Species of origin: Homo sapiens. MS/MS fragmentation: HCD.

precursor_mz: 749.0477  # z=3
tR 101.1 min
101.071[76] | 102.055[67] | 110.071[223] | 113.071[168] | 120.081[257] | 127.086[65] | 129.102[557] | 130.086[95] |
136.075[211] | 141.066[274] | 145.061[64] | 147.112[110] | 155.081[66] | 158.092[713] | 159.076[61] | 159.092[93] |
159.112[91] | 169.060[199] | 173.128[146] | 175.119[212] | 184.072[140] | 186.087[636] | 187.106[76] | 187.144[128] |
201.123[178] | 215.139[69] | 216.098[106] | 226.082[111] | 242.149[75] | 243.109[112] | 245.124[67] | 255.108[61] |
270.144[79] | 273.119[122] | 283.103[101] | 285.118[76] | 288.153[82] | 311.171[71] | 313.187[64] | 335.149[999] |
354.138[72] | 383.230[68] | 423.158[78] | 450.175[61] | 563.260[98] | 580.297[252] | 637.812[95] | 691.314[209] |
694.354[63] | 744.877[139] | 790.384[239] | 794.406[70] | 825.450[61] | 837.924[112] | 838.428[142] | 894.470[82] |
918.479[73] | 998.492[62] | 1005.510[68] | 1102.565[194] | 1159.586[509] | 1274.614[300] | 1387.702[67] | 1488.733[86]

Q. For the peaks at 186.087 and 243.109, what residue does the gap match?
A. The spacing comes out at 57.022. That corresponds to glycine (G), residue mass 57.021.

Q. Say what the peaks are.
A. 175.119 is y1, 335.149 is y2, 450.175 is y3, 563.260 is y4, 691.314 is y5, 790.384 is y6, 918.479 is y7, 1005.510 is y8, 1102.565 is y9, 1159.586 is y10, 580.297 is y10++, 1274.614 is y11, 637.812 is y11++, 1387.702 is y12, 694.354 is y12++, 1488.733 is y13, 744.877 is y13++, 794.406 is y14++, 837.924 is y15++, 894.470 is y16++, 186.087 is b2, 243.109 is b3, 169.060 is b2-NH3, 226.082 is b3-NH3, 158.092 is a2, 127.086 is int(GP-CO), 145.061 is int(GS), 155.081 is int(GP), 159.112 is int(SV-CO), 173.128 is int(LS-CO), 187.106 is int(SV), 187.144 is int(TI-CO), 201.123 is int(LS), 215.139 is int(TI), 216.098 is int(AGS), 242.149 is int(QL), 270.144 is int(SVT-H2O), 273.119 is int(AGSG), 288.153 is int(SVT), 313.187 is int(PSK), 101.071 is immonium Q, 838.428 is y15++ 13C

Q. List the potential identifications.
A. {"NAGSGALSVTIDGPSKVQLDC(+57.02)R": "very high"}

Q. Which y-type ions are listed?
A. y1, y2, y3, y4, y5, y6, y7, y8, y9, y10, y11, y12, y13, y14, y15 and y16.